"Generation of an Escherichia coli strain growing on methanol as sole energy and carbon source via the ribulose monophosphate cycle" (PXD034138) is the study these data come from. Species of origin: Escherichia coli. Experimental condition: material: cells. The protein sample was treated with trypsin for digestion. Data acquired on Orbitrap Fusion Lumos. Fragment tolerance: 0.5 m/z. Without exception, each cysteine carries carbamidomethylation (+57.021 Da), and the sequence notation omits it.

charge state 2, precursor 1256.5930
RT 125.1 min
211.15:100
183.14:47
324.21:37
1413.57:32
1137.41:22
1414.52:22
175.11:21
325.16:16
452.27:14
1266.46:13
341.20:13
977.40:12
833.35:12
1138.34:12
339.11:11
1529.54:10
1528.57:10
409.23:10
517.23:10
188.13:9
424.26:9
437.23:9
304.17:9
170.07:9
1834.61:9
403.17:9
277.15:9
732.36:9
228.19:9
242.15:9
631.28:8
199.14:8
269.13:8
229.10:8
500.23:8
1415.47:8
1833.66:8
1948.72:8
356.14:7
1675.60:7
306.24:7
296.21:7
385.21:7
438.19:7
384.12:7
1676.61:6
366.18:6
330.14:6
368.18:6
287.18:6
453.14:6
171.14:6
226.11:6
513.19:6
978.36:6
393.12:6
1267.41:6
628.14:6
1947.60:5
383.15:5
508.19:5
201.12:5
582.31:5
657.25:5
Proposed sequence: IPLLQNGTFDFECGSTTNNVER - 0.99
Modified residues: only the fixed ones | Chemical formula: C107H166N30O38S | Precursor mass error: +0.6 ppm | Intensity explained: 66% | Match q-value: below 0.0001 | Source protein: Glutamate/aspartate import solute-binding protein (gltI, P37902) | Residues: 99-120 | Measured neutral mass: 2511.171 Da | Order taken from the database: I1-P2, Q5-N6, G7-T8, G14-S15
What each peak is: 175.11 -> y1+, 183.14 -> a2+, 211.15 -> b2+, 287.18 -> y2-NH3+, 296.21 -> a3+, 304.17 -> y2+, 306.24 -> b3-H2O+, 324.21 -> b3+, 385.21 -> y3-H2O+, 403.17 -> y3+, 409.23 -> a4+, 437.23 -> b4+, 500.23 -> y4-NH3+, 517.23 -> y4+, 631.28 -> y5+, 732.36 -> y6+, 833.35 -> y7+, 977.40 -> y9+, 978.36 -> y9+ isotope, 1137.41 -> y10+, 1138.34 -> y10+ isotope, 1266.46 -> y11+, 1267.41 -> y11+ isotope, 1413.57 -> y12+, 1414.52 -> y12+ isotope, 1528.57 -> y13+, 1529.54 -> y13+ isotope, 1675.60 -> y14+, 1676.61 -> y14+ isotope, 1833.66 -> y16+, 1834.61 -> y16+ isotope